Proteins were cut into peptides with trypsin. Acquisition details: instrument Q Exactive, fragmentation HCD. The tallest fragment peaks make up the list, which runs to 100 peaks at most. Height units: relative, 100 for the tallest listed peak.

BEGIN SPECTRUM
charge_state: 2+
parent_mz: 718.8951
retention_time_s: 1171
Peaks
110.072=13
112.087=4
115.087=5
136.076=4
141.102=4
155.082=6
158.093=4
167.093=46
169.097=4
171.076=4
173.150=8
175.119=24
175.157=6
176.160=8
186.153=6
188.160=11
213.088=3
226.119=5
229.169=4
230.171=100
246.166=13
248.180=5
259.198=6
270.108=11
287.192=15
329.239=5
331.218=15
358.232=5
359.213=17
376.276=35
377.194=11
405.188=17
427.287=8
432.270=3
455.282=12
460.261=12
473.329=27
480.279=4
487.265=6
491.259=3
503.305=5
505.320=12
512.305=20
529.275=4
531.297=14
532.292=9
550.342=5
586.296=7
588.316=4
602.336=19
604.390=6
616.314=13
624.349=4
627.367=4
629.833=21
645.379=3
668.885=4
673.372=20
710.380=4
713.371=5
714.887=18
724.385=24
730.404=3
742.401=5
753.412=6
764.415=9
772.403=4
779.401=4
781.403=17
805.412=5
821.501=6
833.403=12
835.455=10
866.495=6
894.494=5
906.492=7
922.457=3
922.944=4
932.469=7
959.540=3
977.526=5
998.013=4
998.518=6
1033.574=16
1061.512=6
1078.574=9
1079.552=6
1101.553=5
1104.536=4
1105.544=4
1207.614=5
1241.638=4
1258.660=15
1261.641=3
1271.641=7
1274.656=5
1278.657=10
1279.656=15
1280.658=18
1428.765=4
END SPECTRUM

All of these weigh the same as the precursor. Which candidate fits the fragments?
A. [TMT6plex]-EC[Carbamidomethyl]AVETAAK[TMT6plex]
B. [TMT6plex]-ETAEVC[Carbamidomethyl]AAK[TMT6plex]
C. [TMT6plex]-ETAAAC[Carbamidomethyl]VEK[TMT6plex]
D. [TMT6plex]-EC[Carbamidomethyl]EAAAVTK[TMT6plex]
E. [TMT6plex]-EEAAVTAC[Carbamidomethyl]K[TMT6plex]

C, [TMT6plex]-ETAAAC[Carbamidomethyl]VEK[TMT6plex].

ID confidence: 99%
Ion assignments: 376.276 -> y1, 505.320 -> y2, 604.390 -> y3, 764.415 -> y4, 835.455 -> y5, 906.492 -> y6, 977.526 -> y7, 1078.574 -> y8, 359.213 -> b1, 460.261 -> b2, 531.297 -> b3, 602.336 -> b4, 673.372 -> b5, 833.403 -> b6, 932.469 -> b7, 1061.512 -> b8, 331.218 -> a1, 432.270 -> a2, 503.305 -> a3, 645.379 -> a5, 805.412 -> a6, 710.380 -> precursor-NH3++, 230.171 -> cleaved tag